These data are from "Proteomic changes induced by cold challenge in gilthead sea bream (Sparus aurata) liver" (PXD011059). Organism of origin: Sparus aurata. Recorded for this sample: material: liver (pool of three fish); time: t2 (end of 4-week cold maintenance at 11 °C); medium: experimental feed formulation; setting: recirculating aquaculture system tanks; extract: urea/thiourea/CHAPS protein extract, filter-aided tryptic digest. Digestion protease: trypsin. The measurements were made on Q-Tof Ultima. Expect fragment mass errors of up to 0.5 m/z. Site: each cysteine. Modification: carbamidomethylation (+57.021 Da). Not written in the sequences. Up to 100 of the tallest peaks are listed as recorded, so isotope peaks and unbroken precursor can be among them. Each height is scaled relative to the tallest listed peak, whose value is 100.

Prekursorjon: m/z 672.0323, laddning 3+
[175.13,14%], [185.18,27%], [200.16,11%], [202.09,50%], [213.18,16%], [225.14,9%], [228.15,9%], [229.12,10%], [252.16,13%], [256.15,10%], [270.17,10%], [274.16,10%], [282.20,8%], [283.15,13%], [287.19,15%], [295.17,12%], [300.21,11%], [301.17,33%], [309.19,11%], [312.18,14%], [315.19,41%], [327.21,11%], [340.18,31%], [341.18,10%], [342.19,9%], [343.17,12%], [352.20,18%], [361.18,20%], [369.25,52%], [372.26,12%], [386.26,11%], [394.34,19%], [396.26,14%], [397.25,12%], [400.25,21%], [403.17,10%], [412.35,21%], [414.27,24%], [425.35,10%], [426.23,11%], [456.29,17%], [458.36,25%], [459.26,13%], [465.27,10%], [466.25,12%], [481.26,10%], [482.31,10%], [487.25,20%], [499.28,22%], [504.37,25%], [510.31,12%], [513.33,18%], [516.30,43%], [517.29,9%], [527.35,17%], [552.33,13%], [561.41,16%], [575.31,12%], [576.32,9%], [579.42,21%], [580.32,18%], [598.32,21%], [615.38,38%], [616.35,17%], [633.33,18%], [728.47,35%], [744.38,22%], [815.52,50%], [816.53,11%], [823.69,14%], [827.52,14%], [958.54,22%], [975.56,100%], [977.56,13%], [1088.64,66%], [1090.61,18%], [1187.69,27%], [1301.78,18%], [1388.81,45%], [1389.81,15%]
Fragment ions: 175.13 = y1, 185.18 = a2 or y3 2+, 213.18 = b2, 282.20 = b3-H2O, 295.17 = y2-NH3, 300.21 = b3, 312.18 = y2, 352.20 = y3-NH3, 369.25 = y3, 386.26 = a4, 396.26 = b4-H2O, 414.27 = b4, 510.31 = b5-NH3, 516.30 = y4, 517.29 = y4 isotope, 527.35 = b5, 598.32 = y5-NH3, 615.38 = y5, 616.35 = y5 isotope, 728.47 = y6, 744.38 = y13 2+, 815.52 = y7, 816.53 = y7 isotope, 823.69 = b15 2+, 827.52 = b8, 975.56 = y8, 1088.64 = y9, 1187.69 = y10, 1301.78 = y11, 1388.81 = y12, 1389.81 = y12 isotope
Candidate peptides:
1) VISNIVSNVICSLVFGHR | high, 99%
Calculated mass: 2013.0830 Da | Backbone bonds with an ion: 16 of 17 | Protein: Cytochrome P450, family 2, subfamily P, polypeptide 6 (LOC115591593, A0A671V956) | Residues: 208-225 | Taxon: Sparus aurata | Neutral mass: 2013.075 Da | Order not fixed by the main ion series: V1-I2